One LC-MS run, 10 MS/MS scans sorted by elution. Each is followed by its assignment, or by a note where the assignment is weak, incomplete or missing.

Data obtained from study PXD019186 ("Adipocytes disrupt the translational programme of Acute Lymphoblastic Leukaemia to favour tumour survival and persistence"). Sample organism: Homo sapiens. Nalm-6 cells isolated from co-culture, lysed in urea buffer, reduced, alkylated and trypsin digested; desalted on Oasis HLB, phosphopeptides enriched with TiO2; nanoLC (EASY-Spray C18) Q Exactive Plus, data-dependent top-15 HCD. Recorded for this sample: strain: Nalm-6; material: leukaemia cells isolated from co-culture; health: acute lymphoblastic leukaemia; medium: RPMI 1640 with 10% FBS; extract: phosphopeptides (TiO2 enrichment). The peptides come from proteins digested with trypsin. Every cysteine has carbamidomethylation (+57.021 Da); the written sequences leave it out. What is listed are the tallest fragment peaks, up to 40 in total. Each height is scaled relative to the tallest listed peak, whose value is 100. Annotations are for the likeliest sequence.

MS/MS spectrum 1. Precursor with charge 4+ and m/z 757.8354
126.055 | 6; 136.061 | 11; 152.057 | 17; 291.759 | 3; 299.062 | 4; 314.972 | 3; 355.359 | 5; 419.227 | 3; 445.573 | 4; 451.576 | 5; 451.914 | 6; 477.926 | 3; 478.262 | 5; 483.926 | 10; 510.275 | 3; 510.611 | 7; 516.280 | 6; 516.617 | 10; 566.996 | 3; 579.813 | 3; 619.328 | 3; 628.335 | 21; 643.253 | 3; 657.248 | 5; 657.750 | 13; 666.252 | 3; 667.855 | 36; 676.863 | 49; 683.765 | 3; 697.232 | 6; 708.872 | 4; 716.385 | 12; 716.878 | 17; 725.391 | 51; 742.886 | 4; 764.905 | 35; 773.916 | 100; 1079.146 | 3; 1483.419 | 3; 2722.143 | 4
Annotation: y10(2+) (579.81), y11(2+) +P (628.34), y11(3+) (419.23), y12(2+) +P (676.86), y12(3+) (451.58), y13(2+) +P (725.39), y13(3+) (483.93), y14(2+) +P (773.92), y14(3+) (516.28), y11-H2O(2+) (619.33), y12-H2O(2+) (667.86), y13-H2O(2+) (716.39), y13-NH3(2+) (716.88), y14-H2O(2+) (764.91), b12-H3PO4(2+) (657.25), b12-H2O(2+) (697.23), y12(3+)+i (451.91), y14(3+)+i (516.62)
Plausible peptides:
- [-17.0265]-QRS[+79.9663]HSGTS[+79.9663]PDNTAPPPPPPRPQPSHSR, 25%
- [-17.0265]-QRSHS[+79.9663]GTS[+79.9663]PDNTAPPPPPPRPQPSHSR, 10%
- [-17.0265]-QRSHSGT[+79.9663]S[+79.9663]PDNTAPPPPPPRPQPSHSR, 5%
- other, 60%

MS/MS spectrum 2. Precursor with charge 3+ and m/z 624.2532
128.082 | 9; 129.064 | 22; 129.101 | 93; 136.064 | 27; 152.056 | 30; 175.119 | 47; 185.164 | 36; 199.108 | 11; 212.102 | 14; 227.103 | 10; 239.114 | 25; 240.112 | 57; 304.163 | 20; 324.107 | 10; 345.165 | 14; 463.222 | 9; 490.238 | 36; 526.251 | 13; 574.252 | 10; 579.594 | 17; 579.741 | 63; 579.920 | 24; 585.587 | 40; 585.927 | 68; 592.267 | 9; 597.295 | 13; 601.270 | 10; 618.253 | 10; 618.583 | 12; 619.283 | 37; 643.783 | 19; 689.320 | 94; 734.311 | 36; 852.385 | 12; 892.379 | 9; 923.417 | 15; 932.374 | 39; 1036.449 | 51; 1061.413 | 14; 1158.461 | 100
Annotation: y1 +R (175.12), y2 +E (304.16), y3 +W (490.24), y4 +E (619.28), y5 +D (734.31), y4-H2O (601.27), y7-H3PO4 (932.37), y8-H3PO4 (1061.41), y9-H3PO4 (1158.46), y9-H3PO4(2+) (579.74), y10-H3PO4(2+) (643.78), b2-H2O (239.11), b5-H2O (597.30), prec-H2O(3+) (618.25), prec-NH3(3+) (618.58), internal PE-CO (199.11), internal PE (227.10)
Plausible peptides:
- QQTEKPES[+79.9663]EDEWER, 99%

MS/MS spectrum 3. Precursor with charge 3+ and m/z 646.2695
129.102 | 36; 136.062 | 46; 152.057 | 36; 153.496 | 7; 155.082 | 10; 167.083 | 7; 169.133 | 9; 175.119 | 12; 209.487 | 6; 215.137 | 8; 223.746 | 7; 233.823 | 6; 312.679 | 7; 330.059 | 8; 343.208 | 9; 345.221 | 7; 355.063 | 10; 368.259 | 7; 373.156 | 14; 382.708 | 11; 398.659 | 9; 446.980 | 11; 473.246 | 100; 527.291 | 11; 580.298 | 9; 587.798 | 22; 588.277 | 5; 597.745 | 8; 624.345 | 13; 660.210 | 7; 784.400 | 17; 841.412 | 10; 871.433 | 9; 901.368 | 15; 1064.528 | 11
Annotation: y1 +R (175.12), y4 +PSN (473.25), y5 +D (588.28), y7 +PV (784.40), y8 +G (841.41), b6-H3PO4 (660.21), b9-H3PO4 (901.37)
Plausible peptides:
- S[+79.9663]HSQAS[+79.9663]LAGPGPVDPSNR, 45%
- S[+79.9663]HS[+79.9663]QASLAGPGPVDPSNR, 35%
- SHS[+79.9663]QAS[+79.9663]LAGPGPVDPSNR, 10%

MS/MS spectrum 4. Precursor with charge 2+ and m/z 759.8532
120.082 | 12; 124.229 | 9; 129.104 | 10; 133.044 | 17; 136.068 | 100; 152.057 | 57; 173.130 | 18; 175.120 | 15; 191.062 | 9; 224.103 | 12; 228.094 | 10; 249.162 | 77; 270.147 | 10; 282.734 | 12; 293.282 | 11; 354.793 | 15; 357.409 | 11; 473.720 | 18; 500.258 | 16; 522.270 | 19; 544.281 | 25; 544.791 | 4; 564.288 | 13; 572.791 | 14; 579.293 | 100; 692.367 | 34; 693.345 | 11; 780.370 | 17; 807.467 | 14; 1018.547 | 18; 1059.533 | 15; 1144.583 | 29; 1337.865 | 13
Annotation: y1 +R (175.12), y4 +PSY (522.27), y5 +G (579.29), y6 +I (692.37), y9 +PTQ (1018.55), y10-H3PO4(2+) (544.28), y11-H3PO4 (1144.58), y11-H3PO4(2+) (572.79), b5-H3PO4 (500.26), a2 (249.16)
Plausible peptides:
- LYGS[+79.9663]PTQIGPSYR, 99%

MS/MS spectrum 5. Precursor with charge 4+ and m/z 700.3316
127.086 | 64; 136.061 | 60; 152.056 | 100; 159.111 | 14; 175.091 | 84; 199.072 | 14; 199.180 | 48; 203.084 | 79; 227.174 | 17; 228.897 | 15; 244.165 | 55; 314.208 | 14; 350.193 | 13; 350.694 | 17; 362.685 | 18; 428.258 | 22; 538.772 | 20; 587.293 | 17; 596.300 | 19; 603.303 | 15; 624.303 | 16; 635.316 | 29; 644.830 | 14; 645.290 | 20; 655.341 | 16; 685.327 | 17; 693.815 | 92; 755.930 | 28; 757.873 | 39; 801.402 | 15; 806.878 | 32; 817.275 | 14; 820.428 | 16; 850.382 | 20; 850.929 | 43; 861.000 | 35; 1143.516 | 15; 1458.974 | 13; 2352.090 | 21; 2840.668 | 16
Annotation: y2 +PK (244.17), y6 (655.34), y12(2+) (645.29), y13(2+) +P (693.82), b2 +LL (227.17), b3 +S (314.21), y7-H3PO4(2+) (362.69), y12-H3PO4(2+) (596.30), y13-H3PO4(2+) (644.83), a2 (199.18)
Plausible peptides:
- LLSMPGAQGAAAAGSEPPPATTS[+79.9663]PEGQPK, 85%
- other, 15%

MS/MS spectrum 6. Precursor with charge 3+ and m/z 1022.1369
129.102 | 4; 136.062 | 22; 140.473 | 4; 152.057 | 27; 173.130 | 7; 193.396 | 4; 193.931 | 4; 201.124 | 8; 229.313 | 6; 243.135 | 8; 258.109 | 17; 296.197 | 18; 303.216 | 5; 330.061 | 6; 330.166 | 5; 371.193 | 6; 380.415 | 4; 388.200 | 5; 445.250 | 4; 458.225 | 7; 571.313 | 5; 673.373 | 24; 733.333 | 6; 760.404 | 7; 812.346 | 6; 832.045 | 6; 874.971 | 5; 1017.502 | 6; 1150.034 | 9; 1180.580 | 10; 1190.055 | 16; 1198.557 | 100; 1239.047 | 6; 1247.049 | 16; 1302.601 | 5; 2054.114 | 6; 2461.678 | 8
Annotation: y6 (673.37), y7 +S (760.40), y9 +QE (1017.50), y10 +Y (1180.58), b2 +IS (201.12), b5 +LEQ (571.31), y1-H2O (129.10), y3-H2O (388.20), y21-H3PO4(2+) (1150.03), y22-H3PO4(2+) (1198.56), y22-NH3(2+) (1239.05), y23-H2O(2+) (1302.60), b3-H2O (296.20), a2 (173.13), internal LE (243.14), internal EQ (258.11), internal SLE (330.17), internal LEQ (371.19), internal SLEQ (458.23)
Plausible peptides:
- ISLEQPPNGSDT[+79.9663]PNPEKYQESPGIQMK, 65%
- ISLEQPPNGS[+79.9663]DTPNPEKYQESPGIQMK, 25%

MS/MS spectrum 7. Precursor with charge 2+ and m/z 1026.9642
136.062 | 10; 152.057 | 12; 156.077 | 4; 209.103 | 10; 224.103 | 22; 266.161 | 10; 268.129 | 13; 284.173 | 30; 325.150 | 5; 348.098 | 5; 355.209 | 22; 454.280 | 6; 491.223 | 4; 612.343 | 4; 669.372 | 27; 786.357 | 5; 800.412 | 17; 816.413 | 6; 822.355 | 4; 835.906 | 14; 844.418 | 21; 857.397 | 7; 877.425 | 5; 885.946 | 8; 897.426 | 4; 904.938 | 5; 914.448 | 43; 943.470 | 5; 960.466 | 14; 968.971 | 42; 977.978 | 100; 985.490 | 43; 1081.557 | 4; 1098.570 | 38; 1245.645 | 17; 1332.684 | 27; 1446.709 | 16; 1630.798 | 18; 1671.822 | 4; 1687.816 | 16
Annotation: y2 +HK (284.17), y3 +A (355.21), y4 +V (454.28), y6 +GT (612.34), y7 +G (669.37), y8 +M (800.41), y9 +N (914.45), y10 +A (985.49), y11 +L (1098.57), y12 +F (1245.65), y13 +S (1332.68), y14 +N (1446.71), y16 +PS (1630.80), y17 +G (1687.82), y17(2+) (844.42), y19(2+) +PT (943.47), y2-H2O (266.16), y9-NH3 (897.43), y11-NH3 (1081.56), y17-NH3(2+) (835.91), y18-H2O(2+) (885.95), b3-H3PO4 (268.13), b3-H2O (348.10), b4-H3PO4 (325.15), b19-H3PO4(2+) (904.94), prec-H3PO4(2+) (977.98), internal AH (209.10)
Plausible peptides:
- S[+79.9663]PTGPSNSFLANMGGTVAHK, 90%
- SPT[+79.9663]GPSNSFLANMGGTVAHK, 5%

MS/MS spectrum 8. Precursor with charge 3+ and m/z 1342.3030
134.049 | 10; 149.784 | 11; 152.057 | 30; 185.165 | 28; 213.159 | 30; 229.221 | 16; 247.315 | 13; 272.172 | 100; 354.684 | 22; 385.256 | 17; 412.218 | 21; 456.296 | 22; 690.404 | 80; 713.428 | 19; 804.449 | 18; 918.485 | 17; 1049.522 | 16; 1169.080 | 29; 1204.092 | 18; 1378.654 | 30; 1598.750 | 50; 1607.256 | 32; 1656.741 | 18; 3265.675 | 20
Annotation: y2 +PR (272.17), y3 +I (385.26), y4 +A (456.30), y6 +PH (690.40), y7 +N (804.45), y8 +N (918.49), y9 +M (1049.52), y32(2+) (1656.74), b2 +IV (213.16), b8 (713.43), a2 (185.17)
Plausible peptides:
- IVVGSSVAPGNTAPS[+79.9663]PSSPTSPTSDATTSLEMNNPHAIPR, 30%
- IVVGSSVAPGNTAPSPSS[+79.9663]PTSPTSDATTSLEMNNPHAIPR, 30%
- IVVGSSVAPGNTAPSPSSPTS[+79.9663]PTSDATTSLEMNNPHAIPR, 5%
- IVVGSSVAPGNTAPSPS[+79.9663]SPTSPTSDATTSLEMNNPHAIPR, 5%
- other, 30%

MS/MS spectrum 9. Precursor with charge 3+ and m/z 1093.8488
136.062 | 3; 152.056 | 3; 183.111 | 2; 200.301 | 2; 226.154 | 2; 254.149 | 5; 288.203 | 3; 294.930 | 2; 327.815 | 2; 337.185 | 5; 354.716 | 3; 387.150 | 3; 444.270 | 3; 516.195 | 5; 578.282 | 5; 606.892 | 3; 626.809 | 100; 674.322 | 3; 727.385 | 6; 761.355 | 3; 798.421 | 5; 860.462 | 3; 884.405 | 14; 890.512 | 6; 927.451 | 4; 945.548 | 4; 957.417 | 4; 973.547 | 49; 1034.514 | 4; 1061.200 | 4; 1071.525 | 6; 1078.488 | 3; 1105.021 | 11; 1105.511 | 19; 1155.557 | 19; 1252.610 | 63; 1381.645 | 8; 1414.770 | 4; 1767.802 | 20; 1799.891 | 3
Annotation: y2 +LR (288.20), y6 (727.39), y7 +A (798.42), y10 +PME (1155.56), y10(2+) (578.28), y11 +P (1252.61), y11(2+) (626.81), y12 +E (1381.65), y16 (1767.80), y16(2+) (884.41), y21(2+) (1105.02), b9 (1071.53), b8-H3PO4 (860.46), b9-H3PO4 (973.55), b14-H3PO4 (1414.77), prec-H3PO4(3+) (1061.20), internal PGV (254.15), internal PSSD (387.15), internal PSSDE (516.20)
Plausible peptides:
- T[+79.9663]PPRDLPTIPGVTSPSSDEPPMEASQSHLR, 80%
- TPPRDLPT[+79.9663]IPGVTSPSSDEPPMEASQSHLR, 10%

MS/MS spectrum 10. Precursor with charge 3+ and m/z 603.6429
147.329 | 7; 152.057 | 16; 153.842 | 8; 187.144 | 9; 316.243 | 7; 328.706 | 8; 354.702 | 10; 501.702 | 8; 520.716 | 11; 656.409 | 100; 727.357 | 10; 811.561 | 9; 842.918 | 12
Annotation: y6 (656.41), y6(2+) (328.71), b8-H3PO4 (727.36), a2 (187.14)
Plausible peptides:
- TLSADAS[+79.9663]VNTLPVVVSR, 20%
- TLS[+79.9663]ADASVNTLPVVVSR, 20%
- T[+79.9663]LSADASVNTLPVVVSR, 15%
- TLSADASVNT[+79.9663]LPVVVSR, 5%
- other, 40%